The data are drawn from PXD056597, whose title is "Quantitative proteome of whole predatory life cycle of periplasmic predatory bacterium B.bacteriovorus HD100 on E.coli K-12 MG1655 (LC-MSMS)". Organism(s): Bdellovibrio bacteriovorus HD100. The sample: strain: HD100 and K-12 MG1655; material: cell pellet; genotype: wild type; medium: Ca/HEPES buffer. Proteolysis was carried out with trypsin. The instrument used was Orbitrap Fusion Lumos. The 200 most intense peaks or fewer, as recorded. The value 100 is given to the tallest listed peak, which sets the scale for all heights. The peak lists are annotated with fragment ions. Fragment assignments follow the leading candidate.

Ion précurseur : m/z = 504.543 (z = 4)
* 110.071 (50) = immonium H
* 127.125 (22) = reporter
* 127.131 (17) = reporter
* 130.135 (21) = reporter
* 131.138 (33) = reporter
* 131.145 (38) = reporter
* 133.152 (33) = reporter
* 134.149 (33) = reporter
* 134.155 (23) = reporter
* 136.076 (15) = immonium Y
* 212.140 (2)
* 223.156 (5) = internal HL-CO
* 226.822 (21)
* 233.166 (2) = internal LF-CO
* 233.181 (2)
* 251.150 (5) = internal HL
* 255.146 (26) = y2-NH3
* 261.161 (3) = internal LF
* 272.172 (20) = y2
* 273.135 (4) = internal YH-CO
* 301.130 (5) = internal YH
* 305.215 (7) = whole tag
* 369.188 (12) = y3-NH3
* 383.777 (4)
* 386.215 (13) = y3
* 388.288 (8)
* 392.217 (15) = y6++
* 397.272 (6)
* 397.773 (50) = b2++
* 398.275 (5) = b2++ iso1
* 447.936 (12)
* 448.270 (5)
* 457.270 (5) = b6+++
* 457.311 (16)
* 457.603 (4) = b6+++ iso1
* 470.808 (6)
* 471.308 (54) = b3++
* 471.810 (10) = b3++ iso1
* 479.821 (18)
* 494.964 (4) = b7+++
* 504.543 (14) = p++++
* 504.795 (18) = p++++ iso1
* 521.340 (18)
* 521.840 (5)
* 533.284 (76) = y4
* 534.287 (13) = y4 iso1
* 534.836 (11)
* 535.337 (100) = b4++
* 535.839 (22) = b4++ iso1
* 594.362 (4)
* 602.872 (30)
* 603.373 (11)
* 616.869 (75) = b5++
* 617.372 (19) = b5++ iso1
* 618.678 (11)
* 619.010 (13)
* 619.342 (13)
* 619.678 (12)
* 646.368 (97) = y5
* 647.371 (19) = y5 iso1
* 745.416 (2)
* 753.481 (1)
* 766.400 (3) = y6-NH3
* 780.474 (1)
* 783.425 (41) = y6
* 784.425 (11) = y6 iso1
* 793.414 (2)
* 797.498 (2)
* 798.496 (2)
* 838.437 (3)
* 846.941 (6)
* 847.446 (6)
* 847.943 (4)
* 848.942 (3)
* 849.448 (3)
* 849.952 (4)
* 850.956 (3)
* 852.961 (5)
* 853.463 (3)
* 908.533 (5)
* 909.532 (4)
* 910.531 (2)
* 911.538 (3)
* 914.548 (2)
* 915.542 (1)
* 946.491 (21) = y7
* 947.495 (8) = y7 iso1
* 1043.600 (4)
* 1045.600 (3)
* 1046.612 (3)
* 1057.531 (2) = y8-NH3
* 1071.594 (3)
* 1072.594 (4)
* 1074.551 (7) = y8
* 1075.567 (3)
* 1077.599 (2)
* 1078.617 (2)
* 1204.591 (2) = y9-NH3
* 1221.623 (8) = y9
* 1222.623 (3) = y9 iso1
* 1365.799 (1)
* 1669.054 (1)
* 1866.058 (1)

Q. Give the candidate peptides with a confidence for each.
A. (tmtpro)-GK(tmtpro)FQYHLFNPR
Reliability: 99%

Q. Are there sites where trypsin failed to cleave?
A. The sequence shows 1: after K2.

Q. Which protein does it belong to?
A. N-acetyltransferase domain-containing protein (Bd2465, Q6MKD4), residues 2 to 12.

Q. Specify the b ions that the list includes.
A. b2, b3, b4, b5, b6 and b7.

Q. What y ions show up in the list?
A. y2, y3, y4, y5, y6, y7, y8 and y9.